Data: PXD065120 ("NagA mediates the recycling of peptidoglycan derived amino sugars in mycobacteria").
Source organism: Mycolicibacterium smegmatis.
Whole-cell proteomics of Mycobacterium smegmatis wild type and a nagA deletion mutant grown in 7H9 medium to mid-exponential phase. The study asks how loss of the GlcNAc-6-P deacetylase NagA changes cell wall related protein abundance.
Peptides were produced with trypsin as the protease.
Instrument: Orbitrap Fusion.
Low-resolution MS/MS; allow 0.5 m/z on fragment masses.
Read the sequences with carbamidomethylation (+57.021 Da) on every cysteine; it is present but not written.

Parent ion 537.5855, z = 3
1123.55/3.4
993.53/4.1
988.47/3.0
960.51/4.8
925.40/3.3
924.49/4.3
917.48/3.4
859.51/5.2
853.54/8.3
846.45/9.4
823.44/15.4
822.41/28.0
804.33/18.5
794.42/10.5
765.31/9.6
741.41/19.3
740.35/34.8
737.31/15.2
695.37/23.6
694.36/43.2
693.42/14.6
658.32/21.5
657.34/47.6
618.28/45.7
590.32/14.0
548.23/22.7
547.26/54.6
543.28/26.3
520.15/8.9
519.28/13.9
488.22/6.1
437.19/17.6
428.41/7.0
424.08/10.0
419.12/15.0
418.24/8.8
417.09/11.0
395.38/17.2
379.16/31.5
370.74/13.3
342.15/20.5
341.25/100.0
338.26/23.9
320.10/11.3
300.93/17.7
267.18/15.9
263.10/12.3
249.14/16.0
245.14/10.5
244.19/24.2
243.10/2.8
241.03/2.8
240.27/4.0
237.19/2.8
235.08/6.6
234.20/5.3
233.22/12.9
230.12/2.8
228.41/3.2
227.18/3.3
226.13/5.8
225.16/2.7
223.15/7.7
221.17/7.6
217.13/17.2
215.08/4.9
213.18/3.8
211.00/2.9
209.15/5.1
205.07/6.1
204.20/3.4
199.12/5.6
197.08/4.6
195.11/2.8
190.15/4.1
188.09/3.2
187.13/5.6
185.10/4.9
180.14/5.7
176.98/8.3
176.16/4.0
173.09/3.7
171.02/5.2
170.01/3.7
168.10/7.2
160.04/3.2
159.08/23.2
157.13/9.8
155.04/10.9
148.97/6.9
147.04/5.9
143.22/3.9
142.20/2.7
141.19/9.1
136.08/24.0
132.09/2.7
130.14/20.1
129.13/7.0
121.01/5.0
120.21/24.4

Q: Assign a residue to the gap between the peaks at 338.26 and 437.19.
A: gap=98.93; residue=valine (V); residue mass=99.07

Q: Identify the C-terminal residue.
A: That is arginine (R).

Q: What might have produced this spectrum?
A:
- EHAVWALM[+15.9949]DYGFR - 99%

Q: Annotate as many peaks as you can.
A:
- y3 +GFR, 379.16
- y3 2+, 190.15
- y5 +DY, 657.34
- y6 +M[+15.9949], 804.33
- y7 +L, 917.48
- y8 +A, 988.47
- b2 +EH, 267.18
- b3 +A, 338.26
- b4 +V, 437.19
- b6 +WA, 694.36
- y1-H2O, 157.13
- b2-H2O, 249.14
- b3-H2O, 320.10
- b4-H2O, 419.12
- b7-H2O 2+, 395.38
- imm. F, 120.21
- imm. Y, 136.08
- imm. W, 159.08
- y5 isotope, 658.32
- b6 isotope, 695.37

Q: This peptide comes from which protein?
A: 3-isopropylmalate dehydratase small subunit (leuD, A0QUZ0), residues 78 to 90.

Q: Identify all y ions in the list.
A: y3, y5, y6, y7 and y8.

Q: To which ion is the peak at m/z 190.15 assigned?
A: The signal at m/z 190.15 corresponds to y3 2+, namely the last 3 residues (GFR), charge 2+.